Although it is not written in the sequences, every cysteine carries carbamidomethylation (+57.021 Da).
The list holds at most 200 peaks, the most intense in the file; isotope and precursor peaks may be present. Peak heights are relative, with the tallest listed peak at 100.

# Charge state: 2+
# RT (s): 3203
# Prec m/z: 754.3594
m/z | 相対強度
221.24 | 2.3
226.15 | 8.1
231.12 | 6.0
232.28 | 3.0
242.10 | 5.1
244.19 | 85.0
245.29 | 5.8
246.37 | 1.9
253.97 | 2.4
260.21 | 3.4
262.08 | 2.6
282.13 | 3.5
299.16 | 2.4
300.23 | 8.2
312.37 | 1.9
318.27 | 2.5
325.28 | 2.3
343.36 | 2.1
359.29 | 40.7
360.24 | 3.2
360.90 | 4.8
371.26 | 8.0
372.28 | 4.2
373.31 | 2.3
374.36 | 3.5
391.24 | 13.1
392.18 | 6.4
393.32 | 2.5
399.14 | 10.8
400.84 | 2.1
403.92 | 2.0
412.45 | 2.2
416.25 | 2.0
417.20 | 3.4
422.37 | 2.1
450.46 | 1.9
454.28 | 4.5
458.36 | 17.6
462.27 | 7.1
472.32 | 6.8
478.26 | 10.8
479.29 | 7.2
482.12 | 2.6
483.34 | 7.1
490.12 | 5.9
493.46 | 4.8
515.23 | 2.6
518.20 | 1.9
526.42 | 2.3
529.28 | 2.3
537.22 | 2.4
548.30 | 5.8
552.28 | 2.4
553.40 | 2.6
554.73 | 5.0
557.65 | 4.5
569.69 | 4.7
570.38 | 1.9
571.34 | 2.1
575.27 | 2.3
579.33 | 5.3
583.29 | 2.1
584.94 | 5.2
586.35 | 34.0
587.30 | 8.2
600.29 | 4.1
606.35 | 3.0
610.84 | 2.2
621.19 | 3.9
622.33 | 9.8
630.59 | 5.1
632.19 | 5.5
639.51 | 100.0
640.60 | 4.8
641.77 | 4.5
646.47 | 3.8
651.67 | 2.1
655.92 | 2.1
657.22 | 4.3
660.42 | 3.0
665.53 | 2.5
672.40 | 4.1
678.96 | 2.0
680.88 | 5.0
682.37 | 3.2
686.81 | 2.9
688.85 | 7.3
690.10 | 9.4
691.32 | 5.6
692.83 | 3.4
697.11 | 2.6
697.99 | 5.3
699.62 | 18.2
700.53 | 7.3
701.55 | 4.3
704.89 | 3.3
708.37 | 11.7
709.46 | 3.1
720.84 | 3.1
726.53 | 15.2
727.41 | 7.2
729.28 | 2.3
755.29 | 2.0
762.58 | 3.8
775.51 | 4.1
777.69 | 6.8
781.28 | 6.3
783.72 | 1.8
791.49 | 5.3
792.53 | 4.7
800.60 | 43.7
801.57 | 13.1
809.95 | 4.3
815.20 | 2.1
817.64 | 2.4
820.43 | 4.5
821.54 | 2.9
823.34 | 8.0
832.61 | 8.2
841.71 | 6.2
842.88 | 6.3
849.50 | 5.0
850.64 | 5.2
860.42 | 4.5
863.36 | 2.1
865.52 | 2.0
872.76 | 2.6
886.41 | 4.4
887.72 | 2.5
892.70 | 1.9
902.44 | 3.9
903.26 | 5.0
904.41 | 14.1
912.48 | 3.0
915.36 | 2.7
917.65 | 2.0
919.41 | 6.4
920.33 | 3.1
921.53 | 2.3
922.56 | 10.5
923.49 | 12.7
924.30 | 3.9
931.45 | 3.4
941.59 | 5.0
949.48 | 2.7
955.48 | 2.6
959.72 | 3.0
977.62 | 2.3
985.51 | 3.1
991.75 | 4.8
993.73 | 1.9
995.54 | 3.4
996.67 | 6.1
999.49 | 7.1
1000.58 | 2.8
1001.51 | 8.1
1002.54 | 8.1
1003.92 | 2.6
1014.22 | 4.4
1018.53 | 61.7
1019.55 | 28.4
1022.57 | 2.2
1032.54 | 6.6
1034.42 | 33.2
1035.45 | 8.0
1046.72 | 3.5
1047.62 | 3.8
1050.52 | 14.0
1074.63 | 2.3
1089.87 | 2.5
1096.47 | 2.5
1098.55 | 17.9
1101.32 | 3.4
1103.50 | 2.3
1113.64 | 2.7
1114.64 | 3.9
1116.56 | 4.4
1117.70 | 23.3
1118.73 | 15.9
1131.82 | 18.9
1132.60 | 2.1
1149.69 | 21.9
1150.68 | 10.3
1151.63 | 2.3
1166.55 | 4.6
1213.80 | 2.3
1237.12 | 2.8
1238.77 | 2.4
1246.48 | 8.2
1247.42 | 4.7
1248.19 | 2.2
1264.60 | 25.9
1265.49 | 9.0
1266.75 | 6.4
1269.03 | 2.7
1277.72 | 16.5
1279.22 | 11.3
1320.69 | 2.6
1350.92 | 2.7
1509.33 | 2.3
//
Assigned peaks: 639.51 -> y10 2+, 244.19 -> y2, 1018.53 -> y8, 800.60 -> y7, 359.29 -> y3, 586.35 -> y5, 1019.55 -> y8 M+1, 1264.60 -> b10, 1117.70 -> y9, 1149.69 -> b9, 699.62 -> y6, 458.36 -> y4, 1277.72 -> y10, 1118.73 -> y9 M+1, 904.41 -> b7-H2O, 1050.52 -> b8, 391.24 -> b3, 801.57 -> y7 M+1, 708.37 -> b5, 922.56 -> b7, 1150.68 -> b9 M+1, 1265.49 -> b10 M+1, 587.30 -> y5 M+1, 226.15 -> y2-H2O, 1001.51 -> y8-NH3, 700.53 -> y6 M+1, 462.27 -> a4, 472.32 -> b4-H2O, 1032.54 -> b8-H2O, 231.12 -> b2, 360.24 -> y3 M+1, 709.46 -> b5 M+1
Best candidate: TECVW(diox)TLQVDPK
Match probability: 0.90
Competing matches: n/a
Elemental formula: C65H102N16O23S; Bonds covered: 9 of 11; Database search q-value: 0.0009

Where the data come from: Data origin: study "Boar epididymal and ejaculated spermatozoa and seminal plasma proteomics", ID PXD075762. The biological material was derived from Sus scrofa domesticus. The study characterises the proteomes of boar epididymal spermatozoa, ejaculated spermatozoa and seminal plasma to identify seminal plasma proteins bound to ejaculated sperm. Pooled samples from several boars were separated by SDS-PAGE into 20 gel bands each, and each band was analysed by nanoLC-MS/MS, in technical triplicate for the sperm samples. Conditions of this sample: strain: Pietrain; material: ejaculated spermatozoa; health: mature fertile; fraction: gel band 18; extract: SDS extraction, SDS-PAGE in-gel tryptic digest. Peptides were produced with trypsin as the protease. Fragmentation: CID; instrument: LTQ Orbitrap Velos. Fragment masses are of low resolution, good to about 0.5 m/z.